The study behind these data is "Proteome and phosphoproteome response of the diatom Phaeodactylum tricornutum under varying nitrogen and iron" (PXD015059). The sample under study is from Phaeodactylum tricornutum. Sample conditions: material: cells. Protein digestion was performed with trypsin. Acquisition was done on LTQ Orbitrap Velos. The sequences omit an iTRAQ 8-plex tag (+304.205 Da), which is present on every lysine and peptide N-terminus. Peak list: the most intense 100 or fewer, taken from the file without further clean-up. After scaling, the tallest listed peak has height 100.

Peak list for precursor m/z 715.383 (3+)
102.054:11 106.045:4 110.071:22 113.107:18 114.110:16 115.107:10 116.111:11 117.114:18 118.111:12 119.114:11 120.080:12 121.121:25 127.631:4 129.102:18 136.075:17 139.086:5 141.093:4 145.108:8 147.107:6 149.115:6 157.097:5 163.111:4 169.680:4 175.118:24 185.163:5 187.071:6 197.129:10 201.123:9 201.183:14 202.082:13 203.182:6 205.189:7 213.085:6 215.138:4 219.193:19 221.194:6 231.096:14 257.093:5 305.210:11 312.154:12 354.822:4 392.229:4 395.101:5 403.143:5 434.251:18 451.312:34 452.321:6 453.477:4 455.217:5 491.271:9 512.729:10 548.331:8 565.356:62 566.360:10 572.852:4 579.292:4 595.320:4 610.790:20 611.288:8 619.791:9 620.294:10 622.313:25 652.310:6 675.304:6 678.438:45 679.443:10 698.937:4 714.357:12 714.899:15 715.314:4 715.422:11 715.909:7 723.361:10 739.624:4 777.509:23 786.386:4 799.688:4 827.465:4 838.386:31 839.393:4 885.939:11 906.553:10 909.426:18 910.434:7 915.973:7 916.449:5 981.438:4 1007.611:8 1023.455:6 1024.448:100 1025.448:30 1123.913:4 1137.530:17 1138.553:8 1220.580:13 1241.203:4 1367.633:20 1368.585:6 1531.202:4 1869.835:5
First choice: EGMTDADLTEVINK
Confidence in the match: confident
Competing matches: -
Modifications: only the fixed ones
Theoretical neutral mass: 2143.1292 Da
Protein match: S-adenosylmethionine synthase (PHATRDRAFT_bd913, B7S466)
Location: 327-340
Protein's organism: Phaeodactylum tricornutum
Measured neutral mass: 2143.127 Da
Residues the ladder does not order: none
Peak assignments: 451.31 y1 | 565.36 y2 | 678.44 y3 | 777.51 y4 | 906.55 y5 | 1007.61 y6 | 434.25 b1 | 491.27 b2 | 622.31 b3 | 723.36 b4 | 838.39 b5 | 909.43 b6 | 1024.45 b7 | 1137.53 b8 | 1367.63 b10 | 548.33 y2-NH3 | 1220.58 b9-H2O | 187.07 internal-DA | 197.13 internal-LT-H2O | 213.09 internal-TE-H2O | 215.14 internal-LT | 231.10 internal-TE | 403.14 internal-TDAD | 102.05 immonium E | 305.21 tag ion | 113.11 tag reporter | 114.11 tag reporter | 115.11 tag reporter | 116.11 tag reporter | 117.11 tag reporter | 118.11 tag reporter | 119.11 tag reporter | 121.12 tag reporter | 566.36 y2 13C | 679.44 y3 13C | 839.39 b5 13C | 910.43 b6 13C | 1025.45 b7 13C